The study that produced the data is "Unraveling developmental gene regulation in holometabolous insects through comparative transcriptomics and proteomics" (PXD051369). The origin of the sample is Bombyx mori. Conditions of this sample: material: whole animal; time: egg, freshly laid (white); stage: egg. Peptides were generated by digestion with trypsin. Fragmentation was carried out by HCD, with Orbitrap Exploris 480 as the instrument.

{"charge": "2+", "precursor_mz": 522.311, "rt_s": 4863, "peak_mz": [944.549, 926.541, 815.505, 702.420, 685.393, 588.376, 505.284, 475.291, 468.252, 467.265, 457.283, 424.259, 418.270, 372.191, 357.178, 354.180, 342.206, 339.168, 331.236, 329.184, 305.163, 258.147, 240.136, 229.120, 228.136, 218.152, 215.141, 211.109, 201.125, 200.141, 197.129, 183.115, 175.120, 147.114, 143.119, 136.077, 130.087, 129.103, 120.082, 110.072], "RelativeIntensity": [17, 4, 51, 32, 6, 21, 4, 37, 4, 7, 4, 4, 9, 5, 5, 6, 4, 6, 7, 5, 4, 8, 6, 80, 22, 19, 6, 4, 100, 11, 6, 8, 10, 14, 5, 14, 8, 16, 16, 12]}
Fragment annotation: {"129.10": "y1-H2O+", "130.09": "y1-NH3+", "147.11": "y1+", "200.14": "y2-H2O+", "201.13": "a2+", "211.11": "b2-H2O+", "218.15": "y2+", "228.14": "internal-LN", "229.12": "b2+", "240.14": "internal-IGS-H2O", "258.15": "internal-IGS", "329.18": "internal-GSIA", "331.24": "y3+", "339.17": "internal-ELN-H2O", "342.21": "b3+", "357.18": "internal-ELN", "372.19": "internal-NIGS", "418.27": "y4+", "457.28": "y5-H2O+", "475.29": "y5+", "588.38": "y6+", "685.39": "y7-NH3+", "702.42": "y7+", "815.51": "y8+", "926.54": "y9-H2O+", "944.55": "y9+"}
Leading candidate: VELNIGSIAK (confident)
Modifications: none
Share of listed intensity explained: 82%
Bond coverage: 9 of 9
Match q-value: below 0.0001
From protein: Dolichyl-diphosphooligosaccharide--protein glycosyltransferase subunit 2 (A0A8R2AKK8)
Species: Bombyx mori
Measured neutral mass: 1042.607 Da